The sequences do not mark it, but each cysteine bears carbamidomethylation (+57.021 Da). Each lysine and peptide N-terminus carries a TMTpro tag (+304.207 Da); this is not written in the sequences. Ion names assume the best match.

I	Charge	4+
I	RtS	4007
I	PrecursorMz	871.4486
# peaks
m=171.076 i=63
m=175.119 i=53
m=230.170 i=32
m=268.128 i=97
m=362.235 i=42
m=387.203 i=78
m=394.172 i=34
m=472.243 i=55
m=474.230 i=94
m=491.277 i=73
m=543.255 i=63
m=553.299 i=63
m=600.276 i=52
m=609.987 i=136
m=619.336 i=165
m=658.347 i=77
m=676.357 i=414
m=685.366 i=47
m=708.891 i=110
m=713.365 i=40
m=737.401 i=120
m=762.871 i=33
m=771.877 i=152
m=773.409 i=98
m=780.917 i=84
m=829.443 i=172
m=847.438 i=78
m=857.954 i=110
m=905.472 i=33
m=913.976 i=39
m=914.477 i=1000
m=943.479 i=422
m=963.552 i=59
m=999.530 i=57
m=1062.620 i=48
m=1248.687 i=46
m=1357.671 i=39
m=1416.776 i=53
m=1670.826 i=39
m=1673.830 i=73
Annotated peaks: 175.119: y1 +R, 474.230: y4 +P(ox)GE, 963.552: y6 +GK, 1062.620: y7 +V, 1248.687: y9 +GE, 1416.776: y11 +PA, 708.891: y11++, 737.401: y12++ +G, 780.917: y13++ +S, 829.443: y14++ +P, 553.299: y14+++, 857.954: y15++ +G, 914.477: y16++ +P(ox), 609.987: y16+++, 999.530: y18++ +GL, 847.438: y23+++, 362.235: b1 +G, 491.277: b2 +E, 619.336: b3 +Q, 676.357: b4 +G, 773.409: b5 +P, 943.479: b7 +P(ox)G, 1357.671: b11, 905.472: y16-H2O++, 658.347: b4-H2O, 171.076: internal-P(ox)G, 268.128: internal-GPP(ox), 543.255: internal-PP(ox)GFQ, 600.276: internal-PP(ox)GFQG
Candidates, best first:
1) GEQGPP(ox)GPP(ox)GFQGLP(ox)GPSGPAGEVGKP(ox)GER 70%
2) anything else 30%
Measured neutral mass: 3481.765 Da

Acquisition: The analysed material came from Homo sapiens. Enzyme: trypsin. MS/MS on Orbitrap Exploris 480, fragmentation by HCD.